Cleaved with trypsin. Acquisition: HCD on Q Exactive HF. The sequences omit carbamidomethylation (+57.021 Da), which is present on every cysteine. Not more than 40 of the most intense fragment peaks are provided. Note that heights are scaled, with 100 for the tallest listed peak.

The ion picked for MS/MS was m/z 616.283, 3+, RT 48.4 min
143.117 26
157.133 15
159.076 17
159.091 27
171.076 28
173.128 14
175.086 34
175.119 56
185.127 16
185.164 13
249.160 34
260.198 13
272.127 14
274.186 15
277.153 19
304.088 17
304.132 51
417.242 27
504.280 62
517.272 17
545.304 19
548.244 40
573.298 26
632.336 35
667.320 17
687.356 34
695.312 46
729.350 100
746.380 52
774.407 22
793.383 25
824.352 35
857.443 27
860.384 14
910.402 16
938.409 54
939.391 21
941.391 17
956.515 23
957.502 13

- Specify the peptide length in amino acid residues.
  It contains 14 residues.

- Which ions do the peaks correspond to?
  175.119	y1
417.242	y3
504.280	y4
632.336	y5
746.380	y6
548.244	b4
695.312	b5
824.352	b6
938.409	b7
729.350	y6-NH3
667.320	a5
910.402	a7

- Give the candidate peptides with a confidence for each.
  DREFFENYNQSLER, probability 0.99

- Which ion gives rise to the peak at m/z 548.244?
  That peak, m/z 548.244, is b4: the first 4 residues (DREF), charge 1+.

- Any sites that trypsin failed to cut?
  1 skipped, after R2.

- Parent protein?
  Superkiller complex protein 3 (SKIC3, A0A3Q1M8Y4), residues 1521 to 1534.

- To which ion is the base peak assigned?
  The ion y6-NH3 accounts for m/z 729.350: the last 6 residues (NQSLER), charge 1+ after loss of ammonia.